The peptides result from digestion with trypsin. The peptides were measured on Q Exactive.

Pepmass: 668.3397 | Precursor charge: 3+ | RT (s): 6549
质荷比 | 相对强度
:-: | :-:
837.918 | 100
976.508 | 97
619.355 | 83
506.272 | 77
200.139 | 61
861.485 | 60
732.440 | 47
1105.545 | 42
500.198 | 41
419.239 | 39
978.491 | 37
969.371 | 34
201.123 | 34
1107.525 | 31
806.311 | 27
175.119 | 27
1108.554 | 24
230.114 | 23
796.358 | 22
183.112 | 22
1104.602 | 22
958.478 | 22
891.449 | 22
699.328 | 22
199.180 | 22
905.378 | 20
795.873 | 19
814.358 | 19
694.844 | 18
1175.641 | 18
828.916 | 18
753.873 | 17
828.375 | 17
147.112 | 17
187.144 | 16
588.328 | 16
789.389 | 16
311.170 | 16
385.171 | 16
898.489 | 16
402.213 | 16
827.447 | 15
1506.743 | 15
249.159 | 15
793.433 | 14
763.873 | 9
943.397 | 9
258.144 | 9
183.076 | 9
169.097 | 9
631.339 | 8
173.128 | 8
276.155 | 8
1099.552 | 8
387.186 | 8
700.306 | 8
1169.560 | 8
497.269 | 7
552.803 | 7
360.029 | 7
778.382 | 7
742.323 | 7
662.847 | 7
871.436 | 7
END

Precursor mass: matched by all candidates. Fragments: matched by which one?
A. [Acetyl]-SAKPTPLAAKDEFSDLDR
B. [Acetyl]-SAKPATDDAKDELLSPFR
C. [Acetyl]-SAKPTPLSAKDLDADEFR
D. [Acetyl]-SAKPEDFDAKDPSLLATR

The answer is B, [Acetyl]-SAKPATDDAKDELLSPFR.

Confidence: very high, 99%
Fragment matches: internal PA 169.097, internal LS-CO 173.128, y1 175.119, b2-H2O 183.076, internal LS-H2O 183.112, internal AK 200.139, internal LS 201.123, b3-H2O 311.170, internal PATD 385.171, y3-NH3 402.213, y3 419.239, b5 497.269, internal PATDD 500.198, y4 506.272, y9^2 552.803, y10^2 588.328, y5 619.355, y12-NH3^2 694.844, y6 732.440, y13^2 753.873, y14^2 789.389, b8 828.375, y15-H2O^2 828.916, y15^2 837.918, y7 861.485, y8 976.508, y9 1104.602, y10 1175.641, y13 1506.743